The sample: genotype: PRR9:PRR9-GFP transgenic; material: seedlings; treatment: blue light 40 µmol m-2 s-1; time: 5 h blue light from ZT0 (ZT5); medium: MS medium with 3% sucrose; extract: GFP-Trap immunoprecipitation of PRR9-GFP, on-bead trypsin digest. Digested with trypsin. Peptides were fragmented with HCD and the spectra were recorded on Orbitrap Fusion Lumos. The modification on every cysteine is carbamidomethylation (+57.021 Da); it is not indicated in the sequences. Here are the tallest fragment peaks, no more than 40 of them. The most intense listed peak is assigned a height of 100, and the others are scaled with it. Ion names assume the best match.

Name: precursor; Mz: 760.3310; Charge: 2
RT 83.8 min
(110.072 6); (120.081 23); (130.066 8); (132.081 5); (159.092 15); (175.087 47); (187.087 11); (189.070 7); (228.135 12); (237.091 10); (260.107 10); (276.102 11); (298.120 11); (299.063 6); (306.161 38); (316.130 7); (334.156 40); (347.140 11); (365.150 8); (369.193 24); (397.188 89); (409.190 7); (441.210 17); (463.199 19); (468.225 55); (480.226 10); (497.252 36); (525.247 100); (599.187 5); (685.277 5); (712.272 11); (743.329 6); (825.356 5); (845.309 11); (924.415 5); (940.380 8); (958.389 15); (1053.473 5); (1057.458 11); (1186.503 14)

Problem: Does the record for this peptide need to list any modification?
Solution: The answer is no.

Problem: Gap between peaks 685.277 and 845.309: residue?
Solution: A residue mass of 160.031, that of cysteine (C) with carbamidomethylation, matches the observed gap of 160.032.

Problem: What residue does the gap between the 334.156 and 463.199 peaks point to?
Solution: Measured gap 129.043 versus residue mass 129.043: a match to glutamate (E).

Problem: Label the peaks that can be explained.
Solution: 441.21 is y(4)+; 685.28 is y(6)+ +DE; 845.31 is y(7)+ +C; 958.39 is y(8)+ +I; 1057.46 is y(9)+ +V; 1186.50 is y(10)+ +E; 334.16 is b(2)+ +FW; 463.20 is b(3)+ +E; 940.38 is y(8)-H2O+; 306.16 is a(2)+; 110.07 is immonium H; 120.08 is immonium F; 159.09 is immonium W

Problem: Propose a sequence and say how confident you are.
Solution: FWEVICDEHGID
Certainty: 99%